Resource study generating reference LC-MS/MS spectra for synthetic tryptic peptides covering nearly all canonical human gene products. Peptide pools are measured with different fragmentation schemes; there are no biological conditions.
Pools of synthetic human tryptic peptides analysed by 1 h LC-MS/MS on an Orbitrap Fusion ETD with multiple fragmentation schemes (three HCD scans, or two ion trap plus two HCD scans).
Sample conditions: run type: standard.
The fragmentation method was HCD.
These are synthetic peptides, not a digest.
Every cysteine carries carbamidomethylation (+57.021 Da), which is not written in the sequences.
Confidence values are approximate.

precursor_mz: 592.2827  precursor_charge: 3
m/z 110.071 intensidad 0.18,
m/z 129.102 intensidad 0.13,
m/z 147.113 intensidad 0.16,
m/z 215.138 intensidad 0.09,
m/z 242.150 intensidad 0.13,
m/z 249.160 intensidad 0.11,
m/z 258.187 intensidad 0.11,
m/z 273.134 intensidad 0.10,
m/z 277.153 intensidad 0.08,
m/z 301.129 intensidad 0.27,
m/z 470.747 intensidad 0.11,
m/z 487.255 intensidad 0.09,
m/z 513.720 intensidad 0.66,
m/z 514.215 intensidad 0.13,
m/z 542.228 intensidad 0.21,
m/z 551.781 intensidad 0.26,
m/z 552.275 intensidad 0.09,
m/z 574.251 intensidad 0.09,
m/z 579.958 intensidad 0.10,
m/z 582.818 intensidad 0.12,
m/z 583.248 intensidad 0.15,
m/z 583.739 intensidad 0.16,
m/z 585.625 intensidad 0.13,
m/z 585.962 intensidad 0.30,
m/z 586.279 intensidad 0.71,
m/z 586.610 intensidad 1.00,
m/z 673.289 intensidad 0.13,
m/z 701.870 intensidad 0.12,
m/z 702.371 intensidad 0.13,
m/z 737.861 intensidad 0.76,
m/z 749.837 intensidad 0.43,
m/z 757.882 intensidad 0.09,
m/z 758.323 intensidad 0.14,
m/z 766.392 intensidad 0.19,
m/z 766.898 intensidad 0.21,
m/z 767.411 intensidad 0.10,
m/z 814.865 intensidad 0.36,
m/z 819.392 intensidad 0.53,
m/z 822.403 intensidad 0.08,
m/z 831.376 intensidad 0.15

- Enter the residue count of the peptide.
  Peptide length = 15 residues.

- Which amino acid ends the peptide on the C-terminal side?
  It is lysine (K).

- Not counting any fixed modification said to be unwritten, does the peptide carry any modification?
  No, there is none to report.

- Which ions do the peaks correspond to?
  147.113 (y1); 258.187 (y4++); 487.255 (y8++); 551.781 (y9++); 737.861 (y13++); 819.392 (y14++); 301.129 (b2); 673.289 (b6); 758.323 (b13++); 814.865 (b14++); 129.102 (y1-H2O); 273.134 (a2); 586.279 (precursor-H2O+++); 586.610 (precursor-NH3+++); 110.071 (H immonium)

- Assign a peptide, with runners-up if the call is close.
  HYGLSDENNDDRVLK (prob. 99%)

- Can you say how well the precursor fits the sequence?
  From the calculated m/z, 592.2833, an error of -1.1 ppm follows.

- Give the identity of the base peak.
  m/z 586.610 is identified as precursor-NH3+++, representing the whole peptide after loss of ammonia.